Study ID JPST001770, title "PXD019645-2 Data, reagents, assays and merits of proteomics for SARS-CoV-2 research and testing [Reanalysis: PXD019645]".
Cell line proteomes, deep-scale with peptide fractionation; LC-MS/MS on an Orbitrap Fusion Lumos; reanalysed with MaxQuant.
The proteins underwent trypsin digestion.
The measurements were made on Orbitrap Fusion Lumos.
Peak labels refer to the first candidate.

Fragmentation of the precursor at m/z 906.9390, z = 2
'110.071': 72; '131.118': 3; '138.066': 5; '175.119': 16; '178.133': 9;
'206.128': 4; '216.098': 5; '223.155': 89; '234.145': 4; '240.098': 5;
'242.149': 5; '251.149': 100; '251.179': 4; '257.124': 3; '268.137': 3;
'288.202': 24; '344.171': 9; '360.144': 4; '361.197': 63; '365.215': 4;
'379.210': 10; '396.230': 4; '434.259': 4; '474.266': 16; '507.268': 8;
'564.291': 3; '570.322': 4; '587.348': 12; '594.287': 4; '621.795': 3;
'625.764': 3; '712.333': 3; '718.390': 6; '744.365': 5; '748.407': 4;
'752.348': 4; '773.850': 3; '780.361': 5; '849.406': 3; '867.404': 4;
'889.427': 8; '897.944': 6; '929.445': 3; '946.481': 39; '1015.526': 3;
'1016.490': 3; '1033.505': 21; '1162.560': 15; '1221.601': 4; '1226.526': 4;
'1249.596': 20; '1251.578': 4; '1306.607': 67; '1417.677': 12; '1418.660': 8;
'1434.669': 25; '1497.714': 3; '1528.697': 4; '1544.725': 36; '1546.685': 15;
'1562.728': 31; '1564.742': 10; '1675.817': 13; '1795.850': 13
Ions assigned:
m/z 110.07: immonium H
m/z 175.12: y1
m/z 223.16: a2
m/z 242.15: internal-LQ
m/z 251.15: b2
m/z 257.12: internal-QQ
m/z 288.20: y2
m/z 361.20: b3-H2O
m/z 379.21: b3
m/z 474.27: y4
m/z 507.27: b4
m/z 564.29: b5
m/z 570.32: y5-NH3
m/z 587.35: y5
m/z 718.39: y6
m/z 780.36: b7
m/z 867.40: b8
m/z 897.94: prec-H2O^2+
m/z 929.45: y8-NH3
m/z 946.48: y8
m/z 1016.49: y9-NH3
m/z 1033.51: y9
m/z 1162.56: y10
m/z 1226.53: b11
m/z 1249.60: y11
m/z 1306.61: y12
m/z 1434.67: y13
m/z 1544.73: y14-H2O
m/z 1562.73: y14
m/z 1675.82: y15
Ranking:
  HLQQGSESPMMIGELR 99%
Calculated monoisotopic mass: 1811.8658 Da; Backbone bonds with an ion: 13 of 15; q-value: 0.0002